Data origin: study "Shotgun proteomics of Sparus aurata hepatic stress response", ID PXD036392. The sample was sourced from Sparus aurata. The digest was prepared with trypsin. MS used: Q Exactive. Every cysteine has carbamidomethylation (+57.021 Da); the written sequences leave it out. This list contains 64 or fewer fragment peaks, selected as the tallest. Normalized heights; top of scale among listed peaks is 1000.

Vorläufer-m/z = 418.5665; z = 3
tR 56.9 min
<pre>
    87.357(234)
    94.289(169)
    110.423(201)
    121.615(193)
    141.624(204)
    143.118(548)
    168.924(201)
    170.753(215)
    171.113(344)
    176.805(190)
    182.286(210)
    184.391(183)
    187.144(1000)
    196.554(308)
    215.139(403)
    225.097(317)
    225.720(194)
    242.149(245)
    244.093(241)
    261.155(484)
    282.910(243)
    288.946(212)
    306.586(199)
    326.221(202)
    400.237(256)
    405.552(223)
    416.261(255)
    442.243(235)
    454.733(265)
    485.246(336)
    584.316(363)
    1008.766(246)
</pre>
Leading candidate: ITLQDVVSHNK, 90%
Modified residues: none
Monoisotopic mass: 1252.6776 Da
Intensity explained: 31%
Bond coverage: 4 of 10
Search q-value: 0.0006
Organism: Sparus aurata
Marked peaks: {"a2": 187.144, "b2": 215.139, "y2": 261.155, "y8-18^2": 454.733, "y4": 485.246, "y5": 584.316}